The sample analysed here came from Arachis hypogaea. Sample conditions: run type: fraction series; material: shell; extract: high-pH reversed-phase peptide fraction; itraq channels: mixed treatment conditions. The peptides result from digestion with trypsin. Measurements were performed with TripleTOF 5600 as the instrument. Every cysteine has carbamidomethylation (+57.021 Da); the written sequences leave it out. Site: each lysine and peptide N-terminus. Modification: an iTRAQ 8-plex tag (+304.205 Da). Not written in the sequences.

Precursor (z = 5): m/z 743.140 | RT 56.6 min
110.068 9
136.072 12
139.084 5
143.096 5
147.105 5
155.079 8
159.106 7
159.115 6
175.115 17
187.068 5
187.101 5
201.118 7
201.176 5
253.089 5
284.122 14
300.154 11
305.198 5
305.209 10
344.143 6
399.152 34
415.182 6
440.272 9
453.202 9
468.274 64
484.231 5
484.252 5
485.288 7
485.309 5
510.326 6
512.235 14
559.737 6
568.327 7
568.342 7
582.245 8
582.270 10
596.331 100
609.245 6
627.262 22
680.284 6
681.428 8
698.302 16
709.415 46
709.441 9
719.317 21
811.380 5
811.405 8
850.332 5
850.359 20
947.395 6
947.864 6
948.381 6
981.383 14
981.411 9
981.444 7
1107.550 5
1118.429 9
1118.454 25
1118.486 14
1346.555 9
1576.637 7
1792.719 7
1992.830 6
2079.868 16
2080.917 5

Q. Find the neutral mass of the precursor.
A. By the relation M = (m/z − 1.00728) × 5, M is 3710.664 Da.

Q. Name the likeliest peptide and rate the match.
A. YQLPGEDLDALISVTTDDDLDHMMHEYDR
Est. probability: 99%

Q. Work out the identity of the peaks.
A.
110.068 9 none
136.072 12 none
139.084 5 none
143.096 5 none
147.105 5 none
155.079 8 none
159.106 7 none
159.115 6 none
175.115 17 none
187.068 5 none
187.101 5 none
201.118 7 none
201.176 5 none
253.089 5 none
284.122 14 y6 3+
300.154 11 int(LDA)
305.198 5 none
305.209 10 none
344.143 6 int(DLD)
399.152 34 int(PGED)
415.182 6 int(GEDL)
440.272 9 none
453.202 9 y3
468.274 64 b1
484.231 5 none
484.252 5 none
485.288 7 none
485.309 5 none
510.326 6 none
512.235 14 int(PGEDL)
559.737 6 y8 2+
568.327 7 none
568.342 7 a2
582.245 8 y4
582.270 10 none
596.331 100 b2
609.245 6 none
627.262 22 int(PGEDLD)
680.284 6 none
681.428 8 a3
698.302 16 none
709.415 46 b3
709.441 9 none
719.317 21 y5
811.380 5 none
811.405 8 none
850.332 5 none
850.359 20 y6
947.395 6 none
947.864 6 none
948.381 6 none
981.383 14 y7
981.411 9 none
981.444 7 none
1107.550 5 b7
1118.429 9 none
1118.454 25 y8
1118.486 14 none
1346.555 9 y10
1576.637 7 y12
1792.719 7 y14
1992.830 6 y16
2079.868 16 y17
2080.917 5 none

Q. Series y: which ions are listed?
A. y3, y4, y5, y6, y7, y8, y10, y12, y14, y16 and y17.

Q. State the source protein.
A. PB1 domain-containing protein (Ahy_B03g063320, A0A444ZX26), residues 102 to 130 (other genes whose proteins hold it: 1).

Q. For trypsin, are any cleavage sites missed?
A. No missed sites.